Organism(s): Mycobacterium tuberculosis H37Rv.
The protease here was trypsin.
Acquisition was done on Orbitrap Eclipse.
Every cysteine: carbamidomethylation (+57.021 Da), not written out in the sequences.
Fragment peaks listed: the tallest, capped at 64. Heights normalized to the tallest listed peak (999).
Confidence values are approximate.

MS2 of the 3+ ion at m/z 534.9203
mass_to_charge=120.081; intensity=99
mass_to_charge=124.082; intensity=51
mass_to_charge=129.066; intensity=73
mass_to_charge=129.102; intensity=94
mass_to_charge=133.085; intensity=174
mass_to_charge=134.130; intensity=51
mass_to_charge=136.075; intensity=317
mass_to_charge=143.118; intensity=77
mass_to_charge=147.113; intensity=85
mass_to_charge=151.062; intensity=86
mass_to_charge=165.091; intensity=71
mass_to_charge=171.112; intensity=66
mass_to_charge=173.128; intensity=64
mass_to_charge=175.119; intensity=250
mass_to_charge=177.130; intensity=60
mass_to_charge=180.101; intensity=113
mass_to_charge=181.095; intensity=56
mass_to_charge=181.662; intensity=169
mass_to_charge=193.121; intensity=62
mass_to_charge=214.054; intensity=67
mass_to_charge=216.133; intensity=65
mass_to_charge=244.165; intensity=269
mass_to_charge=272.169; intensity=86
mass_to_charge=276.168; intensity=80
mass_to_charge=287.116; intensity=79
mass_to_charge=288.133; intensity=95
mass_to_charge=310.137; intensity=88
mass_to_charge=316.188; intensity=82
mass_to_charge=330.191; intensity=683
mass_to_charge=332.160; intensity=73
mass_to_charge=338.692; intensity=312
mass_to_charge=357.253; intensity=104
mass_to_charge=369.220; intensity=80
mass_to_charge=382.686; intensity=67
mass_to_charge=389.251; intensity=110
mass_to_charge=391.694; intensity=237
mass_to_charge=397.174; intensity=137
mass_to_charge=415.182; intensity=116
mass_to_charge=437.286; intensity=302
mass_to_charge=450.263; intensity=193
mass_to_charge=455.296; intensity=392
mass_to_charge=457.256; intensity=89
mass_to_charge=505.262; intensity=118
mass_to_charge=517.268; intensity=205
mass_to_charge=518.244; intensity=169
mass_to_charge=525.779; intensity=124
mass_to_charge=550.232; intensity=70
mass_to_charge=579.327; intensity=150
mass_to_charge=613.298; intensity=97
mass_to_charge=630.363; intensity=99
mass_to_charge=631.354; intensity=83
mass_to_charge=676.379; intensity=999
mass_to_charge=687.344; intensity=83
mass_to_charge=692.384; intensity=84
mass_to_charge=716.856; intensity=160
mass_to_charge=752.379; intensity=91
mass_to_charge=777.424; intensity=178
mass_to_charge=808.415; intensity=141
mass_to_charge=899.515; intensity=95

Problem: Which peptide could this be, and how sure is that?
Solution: TM[+15.9949]PTESYTPW[+3.9949]ITR, probability 90%

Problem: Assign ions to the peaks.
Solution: 175.119 = y1 | 276.168 = y2 | 389.251 = y3 | 579.327 = y4 | 676.379 = y5 | 338.692 = y5(2+) | 777.424 = y6 | 505.262 = y8-H2O(2+) | 415.182 = internal PTES | 136.075 = imm Y

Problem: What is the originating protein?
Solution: Proline-rich antigen homolog (pra, P9WIM7), residues 82 to 94.

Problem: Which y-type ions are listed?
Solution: y1, y2, y3, y4, y5 and y6.

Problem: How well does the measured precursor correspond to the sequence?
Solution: Against the calculated m/z of 534.9205, the error is -0.3 ppm.

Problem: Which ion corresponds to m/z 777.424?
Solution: That's y6 at m/z 777.424, in other words the last 6 residues (TPWITR), charge 1+.